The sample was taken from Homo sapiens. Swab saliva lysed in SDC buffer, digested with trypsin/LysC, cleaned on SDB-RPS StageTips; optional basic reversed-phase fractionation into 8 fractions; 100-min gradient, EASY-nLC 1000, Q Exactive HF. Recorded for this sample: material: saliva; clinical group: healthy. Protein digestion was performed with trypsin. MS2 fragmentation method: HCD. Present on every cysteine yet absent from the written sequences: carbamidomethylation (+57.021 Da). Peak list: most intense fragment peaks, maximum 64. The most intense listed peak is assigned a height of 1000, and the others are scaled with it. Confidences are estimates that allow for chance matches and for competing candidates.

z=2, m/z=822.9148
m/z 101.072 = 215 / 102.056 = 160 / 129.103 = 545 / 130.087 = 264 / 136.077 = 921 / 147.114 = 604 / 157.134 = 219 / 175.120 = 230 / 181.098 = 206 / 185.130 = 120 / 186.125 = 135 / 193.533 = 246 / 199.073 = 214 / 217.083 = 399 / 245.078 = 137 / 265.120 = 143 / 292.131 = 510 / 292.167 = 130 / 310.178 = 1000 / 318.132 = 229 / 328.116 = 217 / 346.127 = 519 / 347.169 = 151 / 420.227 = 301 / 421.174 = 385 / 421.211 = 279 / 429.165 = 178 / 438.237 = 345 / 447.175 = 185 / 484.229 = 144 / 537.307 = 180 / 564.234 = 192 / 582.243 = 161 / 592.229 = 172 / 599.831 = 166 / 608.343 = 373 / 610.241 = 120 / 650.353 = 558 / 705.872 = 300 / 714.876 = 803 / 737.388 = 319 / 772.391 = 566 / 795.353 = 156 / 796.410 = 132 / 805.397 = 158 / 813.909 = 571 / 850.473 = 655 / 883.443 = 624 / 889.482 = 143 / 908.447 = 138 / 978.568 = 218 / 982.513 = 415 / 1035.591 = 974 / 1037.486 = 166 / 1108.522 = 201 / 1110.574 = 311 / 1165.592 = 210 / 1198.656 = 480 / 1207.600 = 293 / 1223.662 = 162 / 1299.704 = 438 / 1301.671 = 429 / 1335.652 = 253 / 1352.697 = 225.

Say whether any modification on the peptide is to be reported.
Yes. Modification entry: deamidation on N2.

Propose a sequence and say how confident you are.
TN[+0.9840]ETYGKLEAVQYK
Probability correct: 0.99

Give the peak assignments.
mz,ion
310.178,y2
1035.591,y9
136.077,imm. Y
714.876,y12++
850.473,y7
147.114,y1
813.909,precursor-H2O++
772.391,y13++
650.353,y11++
129.103,y1-H2O
346.127,b3
292.131,internal QY
1198.656,y10
1299.704,y11
217.083,b2
608.343,y5
438.237,y3
737.388,y6
420.227,y3-H2O
705.872,y12-H2O++
1207.600,b11
421.211,y3-NH3
130.087,y1-NH3
1335.652,b12
318.132,a3
978.568,y8
328.116,b3-H2O
101.072,imm. Q
199.073,b2-H2O
1108.522,b10
447.175,b4
537.307,y4
429.165,b4-H2O
592.229,b5-H2O
599.831,y10++
1037.486,b9
582.243,a5
102.056,imm. E
795.353,b7
265.120,internal TY
908.447,b8
245.078,internal N[+0.9840]E
186.125,internal GK
292.167,y2-H2O
610.241,b5

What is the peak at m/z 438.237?
mz=438.237; ion=y3; description=the last 3 residues (QYK), charge 1+

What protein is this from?
Cystatin-A (CSTA, P01040), residues 31 to 44.

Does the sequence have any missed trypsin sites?
1, located after K7.

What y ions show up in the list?
y1, y2, y3, y4, y5, y6, y7, y8, y9, y10, y11, y12 and y13.